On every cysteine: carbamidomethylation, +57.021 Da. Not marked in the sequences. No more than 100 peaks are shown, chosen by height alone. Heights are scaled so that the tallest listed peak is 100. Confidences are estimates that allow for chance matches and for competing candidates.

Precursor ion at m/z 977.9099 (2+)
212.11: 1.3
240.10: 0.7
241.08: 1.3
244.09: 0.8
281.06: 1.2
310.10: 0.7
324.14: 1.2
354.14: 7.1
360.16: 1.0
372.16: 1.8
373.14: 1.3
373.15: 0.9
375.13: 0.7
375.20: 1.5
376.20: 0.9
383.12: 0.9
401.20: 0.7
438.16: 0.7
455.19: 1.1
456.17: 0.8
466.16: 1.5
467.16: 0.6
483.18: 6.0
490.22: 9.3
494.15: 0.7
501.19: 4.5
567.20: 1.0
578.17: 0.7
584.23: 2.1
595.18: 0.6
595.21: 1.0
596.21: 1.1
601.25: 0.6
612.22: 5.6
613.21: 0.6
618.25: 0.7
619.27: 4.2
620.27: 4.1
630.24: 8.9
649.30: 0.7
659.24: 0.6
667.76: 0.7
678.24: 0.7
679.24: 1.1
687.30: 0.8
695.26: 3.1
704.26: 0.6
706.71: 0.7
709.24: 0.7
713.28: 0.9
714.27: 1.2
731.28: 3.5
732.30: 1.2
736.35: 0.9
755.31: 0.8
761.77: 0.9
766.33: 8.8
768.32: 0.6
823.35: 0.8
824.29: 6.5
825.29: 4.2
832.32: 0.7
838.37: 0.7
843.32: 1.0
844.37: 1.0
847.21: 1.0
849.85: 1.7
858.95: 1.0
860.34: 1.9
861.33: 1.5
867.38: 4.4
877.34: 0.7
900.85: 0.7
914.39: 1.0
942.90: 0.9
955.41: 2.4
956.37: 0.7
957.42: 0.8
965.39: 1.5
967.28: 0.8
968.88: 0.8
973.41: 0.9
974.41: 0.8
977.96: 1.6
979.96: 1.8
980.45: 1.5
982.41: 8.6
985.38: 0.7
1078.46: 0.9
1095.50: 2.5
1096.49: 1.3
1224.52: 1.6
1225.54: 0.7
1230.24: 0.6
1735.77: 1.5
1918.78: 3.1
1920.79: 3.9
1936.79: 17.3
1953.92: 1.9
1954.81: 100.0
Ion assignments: y3 +NNK (375.20), y4 +D (490.22), y5 +E (619.27), y6 +F (766.33), y7 +T (867.38), y8 +D (982.41), y9 +L (1095.50), y10 +E (1224.52), b3 +EQN (372.16), b4 +E (501.19), b5 +E (630.24), b6 +T (731.28), b7 +E (860.34), b8 +L (973.41), y5-H2O (601.25), y8-NH3 (965.39), y9-NH3 (1078.46), b2-H2O (240.10), b2-NH3 (241.08), b3-H2O (354.14), b4-H2O (483.18), b5-H2O (612.22), b5-NH3 (613.21), b6-H2O (713.28), b8-H2O (955.41), b8-NH3 (956.37), precursor (1954.81), internal-NEE (373.14), b8 isotope (974.41)
Possible identities:
#1 EQNEETELDTFEDNNK (confident, 99%)
Calculated mass: 1953.8076 Da | Mass error: -1.2 ppm | Explained intensity: 65% | Bonds covered: 11 of 15 | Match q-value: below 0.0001 | Protein: Pescadillo homolog (NOP7, P53261) | Organism: Saccharomyces cerevisiae | Residues whose order the peaks leave open: E1-N3, N14-K16

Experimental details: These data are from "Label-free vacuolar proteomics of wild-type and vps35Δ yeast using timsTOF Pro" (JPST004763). Origin (species): Saccharomyces cerevisiae. Sample conditions: strain: BY4741; material: isolated vacuoles; genotype: vps35 deletion; time: stationary phase. For digestion, trypsin was used. Data were collected on timsTOF Pro.